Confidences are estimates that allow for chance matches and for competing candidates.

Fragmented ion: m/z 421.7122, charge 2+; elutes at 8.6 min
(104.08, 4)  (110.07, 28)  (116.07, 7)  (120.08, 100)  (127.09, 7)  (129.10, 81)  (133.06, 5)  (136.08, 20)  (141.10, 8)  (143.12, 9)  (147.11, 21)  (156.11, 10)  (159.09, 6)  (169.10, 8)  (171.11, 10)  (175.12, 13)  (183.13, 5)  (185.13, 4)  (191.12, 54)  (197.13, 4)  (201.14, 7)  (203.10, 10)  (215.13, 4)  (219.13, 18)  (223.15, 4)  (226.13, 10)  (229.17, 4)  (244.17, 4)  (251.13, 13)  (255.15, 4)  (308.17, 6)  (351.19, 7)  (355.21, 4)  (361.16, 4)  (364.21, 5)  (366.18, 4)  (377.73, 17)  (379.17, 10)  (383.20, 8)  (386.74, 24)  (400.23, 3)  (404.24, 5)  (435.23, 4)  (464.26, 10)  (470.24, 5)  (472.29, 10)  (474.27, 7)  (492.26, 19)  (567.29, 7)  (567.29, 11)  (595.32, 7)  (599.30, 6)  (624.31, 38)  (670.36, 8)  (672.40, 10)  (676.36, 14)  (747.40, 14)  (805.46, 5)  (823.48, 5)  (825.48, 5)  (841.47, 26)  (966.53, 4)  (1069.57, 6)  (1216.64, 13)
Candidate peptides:
- AFGPSHLN - 80%
- none of these - 20%
Peak annotations:
(104.08, 4)[unknown]  (110.07, 28)[Imm-H]  (116.07, 7)[unknown]  (120.08, 100)[Imm-F]  (127.09, 7)[unknown]  (129.10, 81)[unknown]  (133.06, 5)[y1]  (136.08, 20)[unknown]  (141.10, 8)[unknown]  (143.12, 9)[unknown]  (147.11, 21)[unknown]  (156.11, 10)[unknown]  (159.09, 6)[unknown]  (169.10, 8)[unknown]  (171.11, 10)[unknown]  (175.12, 13)[unknown]  (183.13, 5)[unknown]  (185.13, 4)[unknown]  (191.12, 54)[a2]  (197.13, 4)[unknown]  (201.14, 7)[unknown]  (203.10, 10)[unknown]  (215.13, 4)[unknown]  (219.13, 18)[unknown]  (223.15, 4)[unknown]  (226.13, 10)[unknown]  (229.17, 4)[unknown]  (244.17, 4)[unknown]  (251.13, 13)[unknown]  (255.15, 4)[unknown]  (308.17, 6)[unknown]  (351.19, 7)[unknown]  (355.21, 4)[unknown]  (361.16, 4)[unknown]  (364.21, 5)[unknown]  (366.18, 4)[y3-NH3]  (377.73, 17)[unknown]  (379.17, 10)[internal-GPSH]  (383.20, 8)[y3]  (386.74, 24)[unknown]  (400.23, 3)[unknown]  (404.24, 5)[unknown]  (435.23, 4)[internal-PSHL]  (464.26, 10)[unknown]  (470.24, 5)[y4]  (472.29, 10)[unknown]  (474.27, 7)[unknown]  (492.26, 19)[unknown]  (567.29, 7)[unknown]  (567.29, 11)[y5]  (595.32, 7)[unknown]  (599.30, 6)[unknown]  (624.31, 38)[y6]  (670.36, 8)[unknown]  (672.40, 10)[unknown]  (676.36, 14)[unknown]  (747.40, 14)[unknown]  (805.46, 5)[unknown]  (823.48, 5)[unknown]  (825.48, 5)[unknown]  (841.47, 26)[unknown]  (966.53, 4)[unknown]  (1069.57, 6)[unknown]  (1216.64, 13)[unknown]

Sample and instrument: The proteins had been digested by trypsin.